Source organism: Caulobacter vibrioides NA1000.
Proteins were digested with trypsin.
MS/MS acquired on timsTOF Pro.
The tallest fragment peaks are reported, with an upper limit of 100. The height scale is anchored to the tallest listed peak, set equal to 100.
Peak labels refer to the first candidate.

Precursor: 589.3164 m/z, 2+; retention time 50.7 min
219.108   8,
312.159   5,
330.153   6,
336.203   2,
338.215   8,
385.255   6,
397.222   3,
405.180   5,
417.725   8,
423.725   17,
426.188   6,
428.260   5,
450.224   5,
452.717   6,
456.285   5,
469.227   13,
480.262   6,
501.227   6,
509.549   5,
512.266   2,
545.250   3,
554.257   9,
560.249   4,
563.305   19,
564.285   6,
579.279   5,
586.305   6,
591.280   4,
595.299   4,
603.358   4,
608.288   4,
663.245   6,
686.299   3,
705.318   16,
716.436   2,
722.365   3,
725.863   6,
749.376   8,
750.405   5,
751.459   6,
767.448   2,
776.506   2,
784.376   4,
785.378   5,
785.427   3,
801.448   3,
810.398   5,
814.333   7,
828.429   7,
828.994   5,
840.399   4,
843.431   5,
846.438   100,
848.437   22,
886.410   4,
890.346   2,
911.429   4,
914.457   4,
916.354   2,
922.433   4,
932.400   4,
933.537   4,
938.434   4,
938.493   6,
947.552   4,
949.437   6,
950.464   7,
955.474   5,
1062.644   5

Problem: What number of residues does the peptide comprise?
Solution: 10 amino acid residues.

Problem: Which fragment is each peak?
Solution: y4 450.224, y5 +L 563.305, y6 +W 749.376, y7 +P 846.438, y7^2 423.725, y8^2 +L 480.262, b7 843.431, y7-18 828.429, int. LPW 397.222

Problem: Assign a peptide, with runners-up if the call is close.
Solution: FALPWLDTSK
Estimated confidence: confident

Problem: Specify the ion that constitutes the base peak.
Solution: m/z 846.438: y7, the last 7 residues (PWLDTSK), charge 1+.

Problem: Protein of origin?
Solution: Cytochrome b (CCNA_00506, A0A0H3C607), residues 319 to 328.

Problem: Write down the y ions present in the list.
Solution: y4, y5, y6, y7 and y8.

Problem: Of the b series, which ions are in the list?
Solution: b7.